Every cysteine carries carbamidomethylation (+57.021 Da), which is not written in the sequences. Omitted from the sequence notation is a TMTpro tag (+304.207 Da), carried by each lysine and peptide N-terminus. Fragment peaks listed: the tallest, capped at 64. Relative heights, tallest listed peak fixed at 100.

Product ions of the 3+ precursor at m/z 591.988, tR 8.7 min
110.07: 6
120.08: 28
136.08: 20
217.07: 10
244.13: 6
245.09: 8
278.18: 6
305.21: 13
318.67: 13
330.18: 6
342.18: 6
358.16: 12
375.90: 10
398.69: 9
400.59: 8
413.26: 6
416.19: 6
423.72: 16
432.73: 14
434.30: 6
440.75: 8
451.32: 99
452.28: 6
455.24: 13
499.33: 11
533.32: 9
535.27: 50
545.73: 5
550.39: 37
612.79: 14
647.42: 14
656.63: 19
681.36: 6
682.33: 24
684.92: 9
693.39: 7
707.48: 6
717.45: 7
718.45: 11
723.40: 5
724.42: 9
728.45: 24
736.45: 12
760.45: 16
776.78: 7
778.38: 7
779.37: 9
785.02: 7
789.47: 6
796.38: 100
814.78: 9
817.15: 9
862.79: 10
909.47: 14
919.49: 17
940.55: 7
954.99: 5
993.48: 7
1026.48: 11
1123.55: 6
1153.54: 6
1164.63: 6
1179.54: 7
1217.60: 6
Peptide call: DDFNLEDAVK
Confidence: very strong, 99%
Could also be: nothing close
Theoretical neutral mass: 1772.9442 Da
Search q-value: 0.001
Protein: CD99 antigen-like protein 2 (CD99L2, Q8TCZ2)
Measured neutral mass: 1772.942 Da
Peptide ends: one end was not made by the enzyme
Residues the ladder does not order: D1-D2, L5-E6
Assignments:
m/z 120.08: F immonium
m/z 305.21: intact tag
m/z 358.16: int. LED
m/z 451.32: y1
m/z 535.27: b2
m/z 550.39: y2
m/z 682.33: b3
m/z 736.45: y4
m/z 796.38: b4
m/z 1153.54: b7

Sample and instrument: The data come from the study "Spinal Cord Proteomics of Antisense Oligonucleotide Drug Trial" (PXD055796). This one is from Homo sapiens. Sample details: run type: fraction series; material: spinal cord tissue; extract: high-pH reversed-phase peptide fraction; fraction: 54. Proteins were digested with trypsin. MS instrument: Orbitrap Astral | fragmentation: HCD.